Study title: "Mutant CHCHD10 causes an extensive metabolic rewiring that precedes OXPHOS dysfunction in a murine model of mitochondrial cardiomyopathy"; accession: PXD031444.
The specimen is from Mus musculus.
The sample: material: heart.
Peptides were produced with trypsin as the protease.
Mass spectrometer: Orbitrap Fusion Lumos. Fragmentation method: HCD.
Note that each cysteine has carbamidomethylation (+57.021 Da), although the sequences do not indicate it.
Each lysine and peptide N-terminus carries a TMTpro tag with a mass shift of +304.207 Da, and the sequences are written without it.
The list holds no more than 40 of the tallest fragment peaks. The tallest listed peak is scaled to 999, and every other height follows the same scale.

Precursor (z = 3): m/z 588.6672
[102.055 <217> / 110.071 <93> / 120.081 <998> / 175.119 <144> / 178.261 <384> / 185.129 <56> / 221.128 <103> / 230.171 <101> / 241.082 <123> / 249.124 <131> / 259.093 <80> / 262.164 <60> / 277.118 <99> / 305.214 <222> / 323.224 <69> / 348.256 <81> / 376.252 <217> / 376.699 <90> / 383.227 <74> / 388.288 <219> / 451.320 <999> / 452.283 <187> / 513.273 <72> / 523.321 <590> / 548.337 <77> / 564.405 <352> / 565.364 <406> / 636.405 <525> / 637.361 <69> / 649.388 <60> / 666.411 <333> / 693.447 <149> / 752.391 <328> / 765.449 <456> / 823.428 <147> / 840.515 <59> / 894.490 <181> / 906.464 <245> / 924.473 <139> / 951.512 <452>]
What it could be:
#1 AFLEEGFTNK (99%)
Monoisotopic mass: 1762.9751 Da
Precursor mass error: +2.7 ppm
Intensity explained: 67%
Bonds covered: 9 of 9
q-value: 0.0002
Protein: Guanylate-binding protein 9 (Gbp9, Q8BTS3)
Location: 554-563
Protein's organism: Mus musculus
Observed mass: 1762.980 Da
Identified fragments: {"imm E": 102.055, "imm F": 120.081, "internal FT-CO": 221.128, "internal EE-H2O": 241.082, "internal FT": 249.124, "internal EE": 259.093, "intact tag": 305.214, "a1": 348.256, "b1": 376.252, "y1": 451.320, "b2": 523.321, "y2-NH3": 548.337, "y2": 565.364, "b3": 636.405, "y3-NH3": 649.388, "y3": 666.411, "b4": 765.449, "b5": 894.490, "b6": 951.512}